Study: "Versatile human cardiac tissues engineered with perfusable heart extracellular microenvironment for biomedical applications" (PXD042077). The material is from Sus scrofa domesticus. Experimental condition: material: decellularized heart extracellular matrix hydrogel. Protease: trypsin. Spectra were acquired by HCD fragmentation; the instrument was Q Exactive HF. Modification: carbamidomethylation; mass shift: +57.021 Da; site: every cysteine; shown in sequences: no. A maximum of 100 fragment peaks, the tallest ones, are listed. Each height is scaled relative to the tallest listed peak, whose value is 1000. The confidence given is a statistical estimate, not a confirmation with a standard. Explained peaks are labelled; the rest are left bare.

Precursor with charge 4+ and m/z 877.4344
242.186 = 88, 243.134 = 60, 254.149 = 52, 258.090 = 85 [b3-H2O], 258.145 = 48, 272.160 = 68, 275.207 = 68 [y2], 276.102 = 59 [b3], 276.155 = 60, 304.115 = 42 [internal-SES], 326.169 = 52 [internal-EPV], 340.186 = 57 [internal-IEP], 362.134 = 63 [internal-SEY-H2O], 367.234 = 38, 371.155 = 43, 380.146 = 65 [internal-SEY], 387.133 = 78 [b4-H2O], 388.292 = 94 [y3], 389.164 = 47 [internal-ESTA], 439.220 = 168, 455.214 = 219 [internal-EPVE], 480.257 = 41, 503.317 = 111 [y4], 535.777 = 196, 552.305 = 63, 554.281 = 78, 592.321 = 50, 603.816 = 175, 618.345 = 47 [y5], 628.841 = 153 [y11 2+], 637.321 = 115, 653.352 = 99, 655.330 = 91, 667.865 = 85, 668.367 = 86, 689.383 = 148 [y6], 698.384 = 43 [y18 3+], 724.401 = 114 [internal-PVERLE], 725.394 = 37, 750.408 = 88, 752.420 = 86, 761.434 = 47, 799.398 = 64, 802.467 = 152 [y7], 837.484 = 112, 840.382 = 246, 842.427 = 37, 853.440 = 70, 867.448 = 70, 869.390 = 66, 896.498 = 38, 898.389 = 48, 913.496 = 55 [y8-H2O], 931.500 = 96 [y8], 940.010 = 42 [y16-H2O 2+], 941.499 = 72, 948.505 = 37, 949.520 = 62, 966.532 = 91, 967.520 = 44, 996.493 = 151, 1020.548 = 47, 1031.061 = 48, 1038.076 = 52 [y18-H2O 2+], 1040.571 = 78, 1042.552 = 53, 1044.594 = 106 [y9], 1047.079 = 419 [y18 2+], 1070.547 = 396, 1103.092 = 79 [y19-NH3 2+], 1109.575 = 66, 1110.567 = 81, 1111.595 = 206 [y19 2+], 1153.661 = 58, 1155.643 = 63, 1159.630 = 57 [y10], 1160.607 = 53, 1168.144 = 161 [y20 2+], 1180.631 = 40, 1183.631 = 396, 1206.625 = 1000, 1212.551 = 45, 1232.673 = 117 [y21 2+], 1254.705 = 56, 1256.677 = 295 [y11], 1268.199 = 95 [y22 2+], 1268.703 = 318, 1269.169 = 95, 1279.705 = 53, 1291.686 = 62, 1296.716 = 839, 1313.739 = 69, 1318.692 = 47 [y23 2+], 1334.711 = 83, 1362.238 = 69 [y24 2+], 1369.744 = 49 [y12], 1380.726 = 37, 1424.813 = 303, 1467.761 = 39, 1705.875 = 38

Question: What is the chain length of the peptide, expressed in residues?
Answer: 31 amino acid residues.

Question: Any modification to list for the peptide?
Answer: No, nothing to report.

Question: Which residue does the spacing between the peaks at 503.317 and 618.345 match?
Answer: Taking the difference yields 115.028, in agreement with aspartate (D), residue mass 115.027.

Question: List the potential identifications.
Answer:
* GMSEYSESTAEIEPVERLEIPDLELADDLKK, probability 0.99

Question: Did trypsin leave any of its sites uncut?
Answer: Number missed: 2, directly after R17 and K30.

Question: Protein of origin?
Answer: Titin (A0A480SN35), residues 24199 to 24229; number of other genes with the same peptide: 18.

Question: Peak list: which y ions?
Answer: y2, y3, y4, y5, y6, y7, y8, y9, y10, y11, y12, y18, y19, y20, y21, y22, y23 and y24.